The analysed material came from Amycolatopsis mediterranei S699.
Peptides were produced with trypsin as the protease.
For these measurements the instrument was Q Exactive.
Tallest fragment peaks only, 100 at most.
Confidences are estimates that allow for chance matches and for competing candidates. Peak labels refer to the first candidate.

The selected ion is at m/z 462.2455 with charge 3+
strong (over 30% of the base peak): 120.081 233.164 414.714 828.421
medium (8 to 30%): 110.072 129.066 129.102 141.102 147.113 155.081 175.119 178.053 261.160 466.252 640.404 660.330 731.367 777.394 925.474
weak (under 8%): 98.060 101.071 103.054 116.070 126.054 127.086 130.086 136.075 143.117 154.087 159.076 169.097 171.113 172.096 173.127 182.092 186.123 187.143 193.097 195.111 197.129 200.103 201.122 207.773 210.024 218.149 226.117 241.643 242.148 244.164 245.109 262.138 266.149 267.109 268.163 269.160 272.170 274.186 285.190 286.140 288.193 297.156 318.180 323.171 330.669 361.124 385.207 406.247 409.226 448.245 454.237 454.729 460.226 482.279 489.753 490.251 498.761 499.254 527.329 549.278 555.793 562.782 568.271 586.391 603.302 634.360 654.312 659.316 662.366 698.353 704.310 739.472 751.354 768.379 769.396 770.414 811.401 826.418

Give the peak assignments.
- 101.07: int. GA-CO
- 110.07: imm. H
- 120.08: imm. F
- 127.09: int. GP-CO
- 129.07: int. GA
- 141.10: int. AP-CO
- 143.12: int. LG-CO
- 155.08: int. GP
- 169.10: int. AP
- 171.11: int. LG
- 175.12: y1
- 195.11: int. PP
- 200.10: int. GAA
- 226.12: int. PAG
- 233.16: a2
- 242.15: int. LGA
- 261.16: b2
- 266.15: int. APP
- 297.16: int. GAAP
- 318.18: b3
- 323.17: int. PPAG
- 330.67: y6^2
- 409.23: y3
- 414.71: y8^2
- 454.73: y9-NH3^2
- 460.23: int. PPAGH
- 466.25: y4
- 490.25: y10-NH3^2
- 498.76: y10^2
- 562.78: y12^2
- 603.30: y5
- 660.33: y6
- 731.37: y7
- 811.40: y8-NH3
- 828.42: y8
- 925.47: y9

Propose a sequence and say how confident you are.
{"FLGAAPPAGHGPHR": 0.99}

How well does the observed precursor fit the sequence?
The theoretical value, m/z 462.2459, yields a relative error of -1.0 ppm.

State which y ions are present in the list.
y1, y3, y4, y5, y6, y7, y8, y9, y10 and y12.